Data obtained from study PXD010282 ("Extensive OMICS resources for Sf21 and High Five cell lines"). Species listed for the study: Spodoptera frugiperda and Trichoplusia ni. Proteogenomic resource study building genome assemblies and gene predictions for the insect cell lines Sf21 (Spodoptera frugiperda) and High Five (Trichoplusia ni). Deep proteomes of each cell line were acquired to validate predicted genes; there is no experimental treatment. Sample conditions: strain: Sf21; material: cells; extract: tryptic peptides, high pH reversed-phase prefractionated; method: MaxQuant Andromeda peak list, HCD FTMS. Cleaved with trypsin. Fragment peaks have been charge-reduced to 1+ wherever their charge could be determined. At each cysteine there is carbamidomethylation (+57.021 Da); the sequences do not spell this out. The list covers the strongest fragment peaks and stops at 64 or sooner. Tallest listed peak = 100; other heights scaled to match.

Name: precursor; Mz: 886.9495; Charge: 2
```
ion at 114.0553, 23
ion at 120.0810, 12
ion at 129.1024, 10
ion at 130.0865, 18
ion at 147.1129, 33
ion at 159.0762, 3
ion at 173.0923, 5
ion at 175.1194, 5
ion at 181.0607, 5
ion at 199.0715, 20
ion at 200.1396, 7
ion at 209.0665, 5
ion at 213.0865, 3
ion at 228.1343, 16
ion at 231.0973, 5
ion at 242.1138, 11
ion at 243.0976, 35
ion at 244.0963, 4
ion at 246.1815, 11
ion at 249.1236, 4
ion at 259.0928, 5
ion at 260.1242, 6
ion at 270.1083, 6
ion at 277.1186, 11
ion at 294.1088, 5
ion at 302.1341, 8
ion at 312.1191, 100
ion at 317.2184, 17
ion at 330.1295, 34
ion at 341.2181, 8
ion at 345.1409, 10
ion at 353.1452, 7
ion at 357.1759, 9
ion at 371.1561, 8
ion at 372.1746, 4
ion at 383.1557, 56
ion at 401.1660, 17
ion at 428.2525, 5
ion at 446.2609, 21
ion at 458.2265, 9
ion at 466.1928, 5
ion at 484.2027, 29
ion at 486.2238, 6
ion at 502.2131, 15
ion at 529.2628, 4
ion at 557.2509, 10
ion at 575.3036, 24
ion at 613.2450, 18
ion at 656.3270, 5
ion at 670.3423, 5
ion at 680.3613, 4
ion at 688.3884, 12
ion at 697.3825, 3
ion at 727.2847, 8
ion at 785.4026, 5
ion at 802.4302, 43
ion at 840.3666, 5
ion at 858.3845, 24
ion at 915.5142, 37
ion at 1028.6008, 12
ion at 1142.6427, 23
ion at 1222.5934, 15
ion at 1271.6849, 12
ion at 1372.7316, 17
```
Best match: (ac)-AESATENLINIEEAVK
Estimated confidence: 99%
Mods: acetylation on the N-terminus
Elemental formula: C75H125N19O30
Calculated monoisotopic mass: 1771.8840 Da
Cleavages seen: 15 of 15
Protein match: Minor histocompatibility antigen H13 (LOC118265925, A0A2H1VV03)
Protein positions: 2-17
Species: Spodoptera frugiperda
Precursor neutral mass: 1771.884 Da
Residues the ladder does not order: none
Assigned peaks: 114.0553 = b_1, 129.1024 = y_1-H2O, 130.0865 = y_1-NH3, 147.1129 = y_1, 159.0762 = SA internal, 173.0923 = AT internal, 200.1396 = NL-CO internal, 213.0865 = TE-H2O internal, 228.1343 = NL internal, 231.0973 = TE internal, 242.1138 = SAT-H2O internal, 243.0976 = b_2, 246.1815 = y_2, 259.0928 = EE internal, 260.1242 = SAT internal, 302.1341 = a_3, 312.1191 = b_3-H2O, 317.2184 = y_3, 330.1295 = b_3, 341.2181 = NLI internal, 345.1409 = TEN internal, 357.1759 = ENL internal, 372.1746 = IEE internal, 383.1557 = b_4-H2O, 401.1660 = b_4, 428.2525 = y_4-H2O, 446.2609 = y_4, 458.2265 = TENL internal, 484.2027 = b_5-H2O, 502.2131 = b_5, 575.3036 = y_5, 613.2450 = b_6-H2O, 688.3884 = y_6, 727.2847 = b_7-H2O, 785.4026 = y_7-NH3, 802.4302 = y_7, 840.3666 = b_8-H2O, 858.3845 = b_8, 915.5142 = y_8, 1028.6008 = y_9, 1142.6427 = y_10, 1271.6849 = y_11, 1372.7316 = y_12